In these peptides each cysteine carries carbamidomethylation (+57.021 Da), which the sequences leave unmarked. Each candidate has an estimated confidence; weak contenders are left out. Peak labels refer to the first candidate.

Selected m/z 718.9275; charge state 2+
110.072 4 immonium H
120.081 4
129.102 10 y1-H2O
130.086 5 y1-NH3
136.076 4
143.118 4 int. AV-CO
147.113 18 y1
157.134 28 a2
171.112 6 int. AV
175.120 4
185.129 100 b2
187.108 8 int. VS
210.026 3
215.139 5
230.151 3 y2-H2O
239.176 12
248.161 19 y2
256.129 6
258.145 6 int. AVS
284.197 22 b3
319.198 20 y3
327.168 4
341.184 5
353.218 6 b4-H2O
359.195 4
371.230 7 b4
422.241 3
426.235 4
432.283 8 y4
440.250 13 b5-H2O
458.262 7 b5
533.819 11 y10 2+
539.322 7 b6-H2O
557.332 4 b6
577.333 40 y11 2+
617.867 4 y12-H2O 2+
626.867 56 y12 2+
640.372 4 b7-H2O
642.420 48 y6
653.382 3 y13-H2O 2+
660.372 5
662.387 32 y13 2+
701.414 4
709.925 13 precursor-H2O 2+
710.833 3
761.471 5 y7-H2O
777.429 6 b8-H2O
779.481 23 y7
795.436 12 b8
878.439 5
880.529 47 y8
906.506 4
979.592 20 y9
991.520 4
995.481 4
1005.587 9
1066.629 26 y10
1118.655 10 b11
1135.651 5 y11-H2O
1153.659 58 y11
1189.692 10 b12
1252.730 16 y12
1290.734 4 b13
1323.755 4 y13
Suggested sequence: IAVSSVTHPLLATK
How sure: 0.99
Modified residues: none; Theoretical neutral mass: 1435.8399 Da; Precursor error: +0.4 ppm; Intensity explained: 89%; Cleavages seen: 12 of 13; Organism: Pristionchus pacificus; Observed mass: 1435.840 Da

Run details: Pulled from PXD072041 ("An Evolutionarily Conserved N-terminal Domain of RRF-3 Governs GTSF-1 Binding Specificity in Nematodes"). The study's record names Caenorhabditis briggsae and Pristionchus pacificus. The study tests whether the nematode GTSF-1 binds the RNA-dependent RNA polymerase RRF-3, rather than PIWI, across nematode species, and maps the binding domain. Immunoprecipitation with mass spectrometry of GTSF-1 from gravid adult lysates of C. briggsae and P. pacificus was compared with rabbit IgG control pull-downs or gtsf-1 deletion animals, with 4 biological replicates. The sample: material: whole animals (gravid adults); genotype: wild type; treatment: IgG control (rabbit IgG); time: adult; extract: immunoprecipitation. Cleaved with trypsin. Note that the data were acquired on Q Exactive Plus with HCD fragmentation.